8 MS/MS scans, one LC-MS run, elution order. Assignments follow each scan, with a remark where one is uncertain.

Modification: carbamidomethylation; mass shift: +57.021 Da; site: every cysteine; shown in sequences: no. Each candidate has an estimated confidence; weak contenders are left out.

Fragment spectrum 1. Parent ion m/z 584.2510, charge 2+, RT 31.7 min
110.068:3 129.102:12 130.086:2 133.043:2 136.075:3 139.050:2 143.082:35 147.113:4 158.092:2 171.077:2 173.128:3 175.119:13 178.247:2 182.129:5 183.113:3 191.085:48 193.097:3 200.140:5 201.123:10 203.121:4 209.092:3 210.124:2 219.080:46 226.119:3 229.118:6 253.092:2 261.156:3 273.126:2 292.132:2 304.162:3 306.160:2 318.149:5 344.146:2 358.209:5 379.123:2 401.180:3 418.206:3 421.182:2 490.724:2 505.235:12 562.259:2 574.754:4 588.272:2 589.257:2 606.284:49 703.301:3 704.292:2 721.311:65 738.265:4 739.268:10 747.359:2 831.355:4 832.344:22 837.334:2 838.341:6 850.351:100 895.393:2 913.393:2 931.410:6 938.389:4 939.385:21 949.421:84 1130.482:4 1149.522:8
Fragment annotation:
175.119 → y1 +R
304.162 → y2 +E
418.206 → y3 +N
505.235 → y4 +S
606.284 → y5 +T
721.311 → y6 +D
850.351 → y7 +E
949.421 → y8 +V
219.080 → b2 +SM
318.149 → b3 +V
158.092 → y1-NH3
401.180 → y3-NH3
588.272 → y5-H2O
589.257 → y5-NH3
703.301 → y6-H2O
704.292 → y6-NH3
832.344 → y7-H2O
931.410 → y8-H2O
191.085 → a2
201.123 → int(VE-CO)
229.118 → int(VE)
344.146 → int(VED)
Best candidate: SMVEDTSNER 99%
Elemental formula: C44H74N14O21S; Intensity explained: 72%; Neutral mass: 1166.487 Da

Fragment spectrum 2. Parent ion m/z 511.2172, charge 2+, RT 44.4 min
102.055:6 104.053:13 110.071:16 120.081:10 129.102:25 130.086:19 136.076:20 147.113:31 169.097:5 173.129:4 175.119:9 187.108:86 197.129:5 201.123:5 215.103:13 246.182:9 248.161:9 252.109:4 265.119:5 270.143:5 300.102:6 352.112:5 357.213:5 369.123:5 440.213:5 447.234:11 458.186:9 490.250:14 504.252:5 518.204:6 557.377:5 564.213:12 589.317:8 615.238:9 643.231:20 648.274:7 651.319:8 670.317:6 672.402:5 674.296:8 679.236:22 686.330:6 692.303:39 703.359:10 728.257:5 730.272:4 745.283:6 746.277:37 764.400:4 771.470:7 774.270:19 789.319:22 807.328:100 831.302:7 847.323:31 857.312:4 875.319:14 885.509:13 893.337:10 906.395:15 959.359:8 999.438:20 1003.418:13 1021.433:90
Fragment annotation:
147.113 → y1 +K
248.161 → y2 +T
670.317 → y6
807.328 → y7 +D(na)
906.395 → y8 +V
215.103 → b2 +DV
352.112 → b3 +D(na)
643.231 → b6 +GAY
774.270 → b7 +M
875.319 → b8 +T
129.102 → y1-H2O
130.086 → y1-NH3
789.319 → y7-H2O
857.312 → b8-H2O
187.108 → a2
615.238 → a6
746.277 → a7
847.323 → a8
104.053 → immonium M
136.076 → immonium Y
Best candidate: DVDGAYMTK with a sodium ion in place of a proton (+21.982 Da) (unlocalised) 90%
Neutral mass: 1020.420 Da

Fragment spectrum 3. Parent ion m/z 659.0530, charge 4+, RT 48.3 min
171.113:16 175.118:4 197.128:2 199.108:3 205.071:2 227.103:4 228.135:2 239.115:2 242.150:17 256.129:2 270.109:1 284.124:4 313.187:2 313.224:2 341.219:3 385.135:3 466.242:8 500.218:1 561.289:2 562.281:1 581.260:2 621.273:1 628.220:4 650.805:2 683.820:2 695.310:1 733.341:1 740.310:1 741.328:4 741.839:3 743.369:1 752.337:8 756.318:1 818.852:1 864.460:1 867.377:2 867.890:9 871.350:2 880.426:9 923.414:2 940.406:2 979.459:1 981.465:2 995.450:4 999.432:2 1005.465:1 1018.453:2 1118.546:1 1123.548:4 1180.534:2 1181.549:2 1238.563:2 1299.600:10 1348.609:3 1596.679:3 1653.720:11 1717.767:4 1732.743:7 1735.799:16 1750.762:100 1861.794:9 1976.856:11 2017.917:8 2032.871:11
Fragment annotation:
175.118 → y1 +R
466.242 → y3 +YQ
581.260 → y4 +D
695.310 → y5 +N
752.337 → y6 +G
880.426 → y7 +K
995.450 → y8 +D
1123.548 → y9 +K
562.281 → y9++
1238.563 → y10 +D
683.820 → y11++ +Q
741.328 → y12++ +D
1596.679 → y13 +D
1653.720 → y14 +G
1750.762 → y15 +P
940.406 → y16++ +E
1976.856 → y17 +P
171.113 → b2 +AV
242.150 → b3 +A
341.219 → b4 +V
1348.609 → y11-H2O
818.852 → y14-NH3++
1732.743 → y15-H2O
867.377 → y15-NH3++
1861.794 → y16-H2O
1018.453 → b21-NH3++
313.224 → a4
199.108 → int(PE-CO)
227.103 → int(PE)
228.135 → int(VAG)
270.109 → int(PGD)
284.124 → int(GPE)
385.135 → int(PGDD)
628.220 → int(PGDDQD)
Best candidate: AVAVAGMGPEPGDDQDKDKGNDYQR 75%
Neutral mass: 2632.183 Da

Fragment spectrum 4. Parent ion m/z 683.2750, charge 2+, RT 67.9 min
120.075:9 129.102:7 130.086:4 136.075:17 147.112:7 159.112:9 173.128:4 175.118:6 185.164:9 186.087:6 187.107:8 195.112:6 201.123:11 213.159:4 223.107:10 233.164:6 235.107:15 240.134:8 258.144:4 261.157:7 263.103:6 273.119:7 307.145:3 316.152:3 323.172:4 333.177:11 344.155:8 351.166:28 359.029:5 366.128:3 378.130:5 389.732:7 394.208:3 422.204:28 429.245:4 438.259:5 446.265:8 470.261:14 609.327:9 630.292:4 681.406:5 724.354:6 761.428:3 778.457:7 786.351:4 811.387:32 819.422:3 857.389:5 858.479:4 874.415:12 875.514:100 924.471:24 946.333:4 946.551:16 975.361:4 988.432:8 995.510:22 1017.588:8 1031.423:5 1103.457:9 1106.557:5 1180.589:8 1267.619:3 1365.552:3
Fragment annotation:
147.112 → y1 +K
307.145 → y2 +C
786.351 → y6
857.389 → y7 +A
988.432 → y8 +M
1103.457 → y9 +D
263.103 → b2 +DF
378.130 → b3 +D
946.333 → b8
130.086 → y1-NH3
235.107 → a2
1365.552 → prec
Best candidate: DFDMATENICK and a sodium ion in place of a proton (+21.982 Da), position not fixed by the fragments 40%
Neutral mass: 1364.535 Da

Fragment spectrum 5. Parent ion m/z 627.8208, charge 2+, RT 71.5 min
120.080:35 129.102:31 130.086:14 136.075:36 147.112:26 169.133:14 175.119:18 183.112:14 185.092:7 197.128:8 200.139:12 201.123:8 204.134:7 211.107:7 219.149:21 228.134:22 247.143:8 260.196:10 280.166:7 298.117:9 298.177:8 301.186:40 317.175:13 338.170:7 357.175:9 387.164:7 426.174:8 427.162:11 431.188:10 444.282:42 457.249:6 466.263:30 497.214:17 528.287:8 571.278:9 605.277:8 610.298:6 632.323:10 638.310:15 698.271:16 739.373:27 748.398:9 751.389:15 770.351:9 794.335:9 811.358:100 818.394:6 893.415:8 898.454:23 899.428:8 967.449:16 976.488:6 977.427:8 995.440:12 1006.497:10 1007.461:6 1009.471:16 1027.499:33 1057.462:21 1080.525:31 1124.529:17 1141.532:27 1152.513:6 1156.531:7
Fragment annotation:
147.112 → y1 +K
260.196 → y2 +L
444.282 → y4 +PS
638.310 → y6 +GD(na)
751.389 → y7 +I
898.454 → y8 +F
1027.499 → y9 +E
1141.532 → y10 +N
571.278 → y10++
228.134 → b2 +LN
357.175 → b3 +E
811.358 → b7
995.440 → b9 +PS
129.102 → y1-H2O
130.086 → y1-NH3
1124.529 → y10-NH3
211.107 → b2-NH3
794.335 → b7-NH3
977.427 → b9-H2O
200.139 → a2
967.449 → a9
183.112 → int(SL-H2O)
185.092 → int(PS)
201.123 → int(SL)
280.166 → int(PSL-H2O)
298.177 → int(PSL)
120.080 → immonium F
Best candidate: LNEFIGDPSLK and a sodium ion in place of a proton (+21.982 Da), position not fixed by the fragments 90%
Neutral mass: 1253.627 Da

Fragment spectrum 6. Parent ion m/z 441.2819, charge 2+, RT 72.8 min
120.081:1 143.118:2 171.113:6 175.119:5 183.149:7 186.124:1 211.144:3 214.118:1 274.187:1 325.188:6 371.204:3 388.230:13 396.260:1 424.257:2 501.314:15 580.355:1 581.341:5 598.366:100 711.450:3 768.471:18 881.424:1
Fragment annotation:
175.119 → y1 +R
274.187 → y2 +V
388.230 → y3 +N
501.314 → y4 +I
598.366 → y5 +P
711.450 → y6 +L
768.471 → y7 +G
171.113 → b2 +LG
371.204 → y3-NH3
581.341 → y5-NH3
143.118 → a2
183.149 → int(LP-CO)
186.124 → int(NV-CO)
211.144 → int(LP)
214.118 → int(NV)
325.188 → int(PIN)
424.257 → int(PINV)
Best candidate: LGLPINVR 99%
Elemental formula: C40H72N12O10; Intensity explained: 98%; Neutral mass: 880.549 Da

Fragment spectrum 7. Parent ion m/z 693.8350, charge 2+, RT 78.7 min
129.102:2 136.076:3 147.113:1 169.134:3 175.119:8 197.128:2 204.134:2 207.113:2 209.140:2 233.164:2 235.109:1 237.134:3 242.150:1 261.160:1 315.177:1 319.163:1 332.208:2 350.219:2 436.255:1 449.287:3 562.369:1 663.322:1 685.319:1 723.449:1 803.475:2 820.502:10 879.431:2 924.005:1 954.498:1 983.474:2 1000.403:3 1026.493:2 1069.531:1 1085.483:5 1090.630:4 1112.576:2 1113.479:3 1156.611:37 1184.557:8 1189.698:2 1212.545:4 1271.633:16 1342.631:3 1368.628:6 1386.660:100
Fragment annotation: nothing assigned
Best candidate: not identified
Neutral mass: 1385.655 Da

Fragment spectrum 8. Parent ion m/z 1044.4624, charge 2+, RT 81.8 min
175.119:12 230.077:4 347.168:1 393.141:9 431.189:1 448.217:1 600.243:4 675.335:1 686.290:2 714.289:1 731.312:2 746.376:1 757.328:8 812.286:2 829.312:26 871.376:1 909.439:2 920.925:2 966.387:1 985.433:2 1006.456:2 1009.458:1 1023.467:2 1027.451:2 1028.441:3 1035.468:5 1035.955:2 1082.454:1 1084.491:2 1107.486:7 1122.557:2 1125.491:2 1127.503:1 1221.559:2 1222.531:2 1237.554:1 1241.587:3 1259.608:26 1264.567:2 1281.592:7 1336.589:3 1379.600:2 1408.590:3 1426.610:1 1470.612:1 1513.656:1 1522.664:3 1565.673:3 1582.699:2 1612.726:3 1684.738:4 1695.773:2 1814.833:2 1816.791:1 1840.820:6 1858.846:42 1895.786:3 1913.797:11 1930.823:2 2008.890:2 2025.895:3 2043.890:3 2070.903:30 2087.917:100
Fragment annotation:
175.119 → y1 +R
347.168 → y3 +GD
448.217 → y4 +T
675.335 → y7 +GAV
746.376 → y8 +A
909.439 → y9 +Y
1023.467 → y10 +N
1122.557 → y11 +V
1259.608 → y12 +H
1582.699 → y14 +WD(na)
1695.773 → y15 +I
1858.846 → y16 +Y
230.077 → b2 +ND
393.141 → b3 +Y
829.312 → b6 +IWD(na)
966.387 → b7 +H
1470.612 → b12
871.376 → b15++ +AVT
1913.797 → b17 +GD
431.189 → y4-NH3
1006.456 → y10-NH3
1241.587 → y12-H2O
1379.600 → y13-NH3
1565.673 → y14-NH3
1840.820 → y16-H2O
920.925 → y16-H2O++
812.286 → b6-NH3
1895.786 → b17-H2O
1035.468 → prec-H2O++
1035.955 → prec-NH3++
2087.917 → prec
600.243 → int(YIWD(na))
Best candidate: NDYIWDHVNYAGAVTGDR plus a sodium ion in place of a proton (+21.982 Da), site not determined 90%
Neutral mass: 2086.910 Da

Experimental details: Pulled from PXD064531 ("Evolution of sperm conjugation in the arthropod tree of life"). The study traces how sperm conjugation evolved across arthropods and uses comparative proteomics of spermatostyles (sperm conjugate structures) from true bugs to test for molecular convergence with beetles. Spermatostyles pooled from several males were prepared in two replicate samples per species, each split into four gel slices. Proteolysis: trypsin. The measurements were made on Orbitrap Fusion Lumos.